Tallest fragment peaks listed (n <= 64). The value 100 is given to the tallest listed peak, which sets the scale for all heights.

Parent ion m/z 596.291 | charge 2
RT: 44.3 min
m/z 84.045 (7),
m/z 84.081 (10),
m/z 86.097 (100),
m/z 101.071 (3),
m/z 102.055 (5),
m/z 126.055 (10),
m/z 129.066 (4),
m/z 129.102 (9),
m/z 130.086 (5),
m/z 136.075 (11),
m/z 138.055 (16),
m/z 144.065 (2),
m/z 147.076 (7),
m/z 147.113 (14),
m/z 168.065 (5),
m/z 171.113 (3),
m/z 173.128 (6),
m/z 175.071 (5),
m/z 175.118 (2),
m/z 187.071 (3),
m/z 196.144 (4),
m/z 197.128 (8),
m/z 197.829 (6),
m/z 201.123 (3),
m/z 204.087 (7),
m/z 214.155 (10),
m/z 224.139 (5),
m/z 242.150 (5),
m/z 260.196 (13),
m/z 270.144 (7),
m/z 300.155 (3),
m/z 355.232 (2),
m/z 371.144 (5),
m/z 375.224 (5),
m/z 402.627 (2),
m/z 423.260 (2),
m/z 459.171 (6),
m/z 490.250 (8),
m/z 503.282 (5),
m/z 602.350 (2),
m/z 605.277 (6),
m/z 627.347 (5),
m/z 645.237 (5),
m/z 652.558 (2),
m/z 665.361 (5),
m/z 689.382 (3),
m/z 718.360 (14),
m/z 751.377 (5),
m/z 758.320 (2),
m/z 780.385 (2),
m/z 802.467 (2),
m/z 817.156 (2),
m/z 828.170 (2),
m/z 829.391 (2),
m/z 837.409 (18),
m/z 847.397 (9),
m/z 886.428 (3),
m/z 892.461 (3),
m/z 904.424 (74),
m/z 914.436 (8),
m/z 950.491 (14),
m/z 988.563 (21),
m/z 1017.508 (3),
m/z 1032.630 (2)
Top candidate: SSIGELDDDIK
How sure: confident
Matched intensity: 60%; Bond coverage: 9 of 10; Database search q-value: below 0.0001; Source protein: PC4 domain-containing protein (G4V6D6); Protein positions: 103-113; Organism: Schistosoma mansoni; Stretches of unproven order: none
Explained peaks: 147.113 y1, 260.196 y2, 375.224 y3, 490.250 y4, 605.277 y5, 718.360 y6, 847.397 y7, 904.424 y8, 1017.508 y9, 175.071 b2, 129.102 y1-H2O, 130.086 y1-NH3, 829.391 y7-H2O, 270.144 b3-H2O, 147.076 a2, 171.113 int(IG), 173.128 int(SI-CO), 187.071 int(GE), 201.123 int(SI), 300.155 int(IGE), 459.171 int(LDDD), 84.045 E-H2O immonium, 84.081 K-NH3 immonium, 86.097 L/I immonium, 102.055 E immonium
Probably mixed in: QLLGDNGAYIK [z=2] - 242.150 b2, 355.232 b3, 423.260 y3, 665.361 y6, 780.385 y7, 837.409 y8, 950.491 y9

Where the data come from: The sample was taken from Schistosoma mansoni. Recorded for this sample: material: esophageal fragment of adult worm; time: adult, 45 days after mouse infection. Protease used: trypsin. Acquired on Q Exactive HF.